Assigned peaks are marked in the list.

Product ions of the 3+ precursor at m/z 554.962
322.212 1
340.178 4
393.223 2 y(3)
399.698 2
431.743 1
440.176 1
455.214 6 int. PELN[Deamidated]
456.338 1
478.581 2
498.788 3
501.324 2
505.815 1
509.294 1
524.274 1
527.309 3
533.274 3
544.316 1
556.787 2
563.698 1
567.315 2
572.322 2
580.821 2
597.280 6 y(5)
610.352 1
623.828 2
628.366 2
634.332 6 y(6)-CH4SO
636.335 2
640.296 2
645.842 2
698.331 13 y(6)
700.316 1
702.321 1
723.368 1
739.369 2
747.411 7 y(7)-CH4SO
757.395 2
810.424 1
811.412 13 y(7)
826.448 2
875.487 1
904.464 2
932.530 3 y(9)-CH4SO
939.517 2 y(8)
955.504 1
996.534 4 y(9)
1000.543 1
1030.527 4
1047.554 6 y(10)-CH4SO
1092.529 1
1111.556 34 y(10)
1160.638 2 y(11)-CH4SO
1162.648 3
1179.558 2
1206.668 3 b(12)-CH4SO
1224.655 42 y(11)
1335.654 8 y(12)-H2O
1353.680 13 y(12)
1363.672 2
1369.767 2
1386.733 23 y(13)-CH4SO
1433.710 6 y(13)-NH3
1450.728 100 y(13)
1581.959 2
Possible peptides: {"VIPELN[Deamidated]GKLTGM[Oxidation]AFR": 0.99}
Molecular formula: C74H123N19O22S
Theoretical neutral mass: 1661.8811 Da
Explained intensity: 78%
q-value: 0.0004
Taxon: Homo sapiens
Neutral mass: 1661.864 Da

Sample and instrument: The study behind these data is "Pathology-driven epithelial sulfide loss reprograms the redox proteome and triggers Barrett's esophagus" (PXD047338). The sample originates from Homo sapiens. Digest: trypsin. MS used: timsTOF Pro 2.